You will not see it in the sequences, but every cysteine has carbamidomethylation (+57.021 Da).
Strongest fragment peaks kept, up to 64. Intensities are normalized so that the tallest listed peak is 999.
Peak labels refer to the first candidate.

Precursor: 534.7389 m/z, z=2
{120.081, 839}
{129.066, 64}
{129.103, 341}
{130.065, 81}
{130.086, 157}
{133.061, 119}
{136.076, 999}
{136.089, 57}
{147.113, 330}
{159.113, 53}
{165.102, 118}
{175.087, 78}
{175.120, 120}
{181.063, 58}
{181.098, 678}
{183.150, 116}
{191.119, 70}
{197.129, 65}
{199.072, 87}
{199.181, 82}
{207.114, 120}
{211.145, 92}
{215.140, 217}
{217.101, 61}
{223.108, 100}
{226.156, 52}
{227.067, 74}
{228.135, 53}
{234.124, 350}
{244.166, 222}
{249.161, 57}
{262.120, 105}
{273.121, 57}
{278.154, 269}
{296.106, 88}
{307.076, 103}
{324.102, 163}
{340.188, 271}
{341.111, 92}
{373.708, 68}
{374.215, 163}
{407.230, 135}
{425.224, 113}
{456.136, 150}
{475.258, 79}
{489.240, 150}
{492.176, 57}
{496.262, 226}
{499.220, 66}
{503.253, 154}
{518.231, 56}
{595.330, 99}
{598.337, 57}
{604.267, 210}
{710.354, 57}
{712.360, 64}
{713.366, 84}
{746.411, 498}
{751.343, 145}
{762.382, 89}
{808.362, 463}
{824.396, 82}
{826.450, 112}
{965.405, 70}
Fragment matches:
mz,ion
147.113,y1 +K
278.154,y2 +M
425.224,y3 +F
496.262,y4 +A
595.330,y5 +V
710.354,y6 +D
824.396,y7 +N
129.103,y1-H2O
130.086,y1-NH3
227.067,b2-H2O
341.111,b3-H2O
456.136,b4-H2O
120.081,imm F
Best hit: EDNDVAFMK
Confidence: confident
Mods: none
Intensity explained: 27%
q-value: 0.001
Neutral mass: 1067.463 Da

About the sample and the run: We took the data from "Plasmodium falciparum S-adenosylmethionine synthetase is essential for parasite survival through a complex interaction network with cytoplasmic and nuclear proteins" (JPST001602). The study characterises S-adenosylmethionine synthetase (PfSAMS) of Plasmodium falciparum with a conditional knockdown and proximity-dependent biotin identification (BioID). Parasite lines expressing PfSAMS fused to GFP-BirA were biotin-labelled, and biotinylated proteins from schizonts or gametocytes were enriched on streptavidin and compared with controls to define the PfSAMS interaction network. Experimental condition: organism: Plasmodium falciparum; strain: NF54; extract: streptavidin pull-down of biotinylated proteins; method: nanoLC-MS/MS Orbitrap Exploris 480 DDA positive mode. The peptides result from digestion with trypsin. Spectra were acquired by HCD fragmentation.